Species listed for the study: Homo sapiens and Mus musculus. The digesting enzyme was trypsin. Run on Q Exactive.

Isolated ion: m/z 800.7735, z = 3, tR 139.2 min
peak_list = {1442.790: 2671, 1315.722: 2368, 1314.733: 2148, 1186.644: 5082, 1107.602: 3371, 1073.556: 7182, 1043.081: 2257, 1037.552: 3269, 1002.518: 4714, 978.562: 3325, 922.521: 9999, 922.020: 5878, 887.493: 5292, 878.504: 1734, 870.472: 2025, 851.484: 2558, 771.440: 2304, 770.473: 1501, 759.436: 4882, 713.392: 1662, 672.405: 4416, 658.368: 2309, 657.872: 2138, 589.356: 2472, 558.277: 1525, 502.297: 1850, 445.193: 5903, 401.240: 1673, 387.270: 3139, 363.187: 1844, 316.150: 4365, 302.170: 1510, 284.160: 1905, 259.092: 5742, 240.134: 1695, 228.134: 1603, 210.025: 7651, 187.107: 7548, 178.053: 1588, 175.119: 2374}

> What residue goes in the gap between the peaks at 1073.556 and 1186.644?
The difference is 113.088, which corresponds to leucine or isoleucine (L/I), residue mass 113.084.

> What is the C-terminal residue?
Arginine (R)

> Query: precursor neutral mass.
Applying (m/z − 1.00728) × 3 yields 2399.299 Da.

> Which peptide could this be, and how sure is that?
SVEEISTLVQKLADQSGLDVIR [99%]

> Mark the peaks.
y1	175.119
b2	187.107
internal-VQ	228.134
internal-EE	259.092
internal-IST-H2O	284.160
internal-IST	302.170
b3	316.150
y3	387.270
internal-STLV	401.240
b4	445.193
y4	502.297
b5	558.277
y12 2+	657.872
y12 2+ 13C	658.368
y6	672.405
y13-NH3 2+	713.392
y7	759.436
y14 2+	771.440
y8-NH3	870.472
y16 2+	878.504
y8	887.493
y17 2+	922.020
y18 2+	978.562
y9	1002.518
y19 2+	1043.081
y10	1073.556
y20 2+	1107.602
y11	1186.644
y12	1314.733
y13	1442.790
Looks chimeric with: C[+57.0215]EFQDAYVLLSEK [z=2] - y3 363.187, y5 589.356, y7 851.484, y8 922.521, y9 1037.552